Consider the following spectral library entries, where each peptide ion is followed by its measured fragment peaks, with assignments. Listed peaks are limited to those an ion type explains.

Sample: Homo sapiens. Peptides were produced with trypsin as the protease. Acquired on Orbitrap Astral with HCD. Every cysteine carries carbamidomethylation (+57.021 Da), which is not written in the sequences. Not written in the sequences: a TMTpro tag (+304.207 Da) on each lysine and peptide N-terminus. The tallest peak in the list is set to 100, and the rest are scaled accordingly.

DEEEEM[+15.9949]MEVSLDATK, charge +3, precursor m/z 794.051
• 305.214|34 [cleaved tag]
• 451.320|100 [y1]
• 549.282|14 [b2]
• 552.370|50 [y2]
• 623.409|28 [y3]
• 678.324|10 [b3]
• 738.427|32 [y4]
• 788.048|17 [prec-H2O+++]
• 789.372|9 [b4-H2O]
• 807.370|37 [b4]
• 936.414|65 [b5]
• 938.547|14 [y6]
• 1083.454|66 [b6]
• 1214.493|10 [b7]
• 1343.535|21 [b8]
Reliability: 0.99

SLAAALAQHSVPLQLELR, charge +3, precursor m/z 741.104
• 110.071|100 [H immonium]
• 175.119|25 [y1]
• 225.098|26 [int HS]
• 288.202|45 [y2]
• 305.213|23 [cleaved tag]
• 339.201|19 [int PLQ]
• 452.285|12 [int PLQL]
• 530.326|11 [y4]
• 576.367|27 [b3]
• 581.332|11 [int PLQLE]
• 587.341|14 [y10-H2O++]
• 627.859|18 [b10++]
• 647.405|61 [b4]
• 718.442|88 [b5]
• 831.526|25 [b6]
• 868.525|94 [y7]
• 902.561|29 [b7]
• 967.599|25 [y8]
• 968.595|27 [y8 M+1]
• 1030.616|16 [b8]
• 1054.626|55 [y9]
• 1055.630|63 [y9 M+1]
• 1191.690|14 [y10]
Reliability: 0.99

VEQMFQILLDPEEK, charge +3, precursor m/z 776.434
• 120.081|100 [F immonium]
• 199.106|12 [int PE-CO]
• 199.180|5 [int IL-CO]
• 213.087|15 [int DP]
• 227.102|11 [int PE]
• 227.177|7 [int IL]
• 242.149|10 [int QI]
• 276.134|22 [int FQ]
• 376.285|6 [a1]
• 403.730|8 [y4++]
• 451.321|28 [y1]
• 533.323|16 [b2]
• 580.363|37 [y2]
• 661.381|68 [b3]
• 709.407|27 [y3]
• 792.426|92 [b4]
• 806.459|76 [y4]
• 904.469|6 [y5-NH3]
• 921.484|29 [y5]
• 939.503|23 [b5]
• 1067.547|36 [b6]
Reliability: 0.99

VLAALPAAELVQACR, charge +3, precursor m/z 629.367
• 141.102|23 [int PA-CO]
• 169.097|32 [int PA]
• 175.118|11 [y1]
• 201.087|7 [int AE]
• 228.135|4 [int VQ]
• 240.133|30 [int PAA]
• 272.122|5 [int AAE]
• 305.214|7 [cleaved tag]
• 314.169|9 [int AEL]
• 318.123|5 [y2-NH3]
• 335.149|8 [y2]
• 369.177|29 [int PAAE]
• 376.288|14 [a1]
• 389.159|6 [y3-NH3]
• 404.282|21 [b1]
• 406.186|15 [y3]
• 482.261|7 [int PAAEL]
• 517.216|5 [y4-NH3]
• 517.367|30 [b2]
• 534.245|21 [y4]
• 557.787|12 [y10++]
• 588.403|71 [b3]
• 631.446|6 [a4]
• 633.311|34 [y5]
• 659.440|100 [b4]
• 744.530|7 [a5]
• 746.396|27 [y6]
• 772.526|58 [b5]
• 875.438|27 [y7]
• 946.475|23 [y8]
• 1017.518|12 [y9]
• 1097.540|5 [y10-NH3]
• 1098.544|7 [y10-NH3 M+1]
• 1114.565|40 [y10]
Reliability: 0.99

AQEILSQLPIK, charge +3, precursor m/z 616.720
• 216.097|6 [int SQ]
• 305.214|7 [cleaved tag]
• 331.229|7 [y3++]
• 376.251|6 [b1]
• 387.774|6 [y4++]
• 451.320|43 [y1]
• 504.310|13 [b2]
• 564.403|23 [y2]
• 605.353|5 [a3]
• 633.352|79 [b3]
• 661.456|100 [y3]
• 718.438|6 [a4]
• 746.436|59 [b4]
• 859.518|14 [b5]
• 928.543|7 [b6-H2O]
• 946.557|5 [b6]
Reliability: 0.99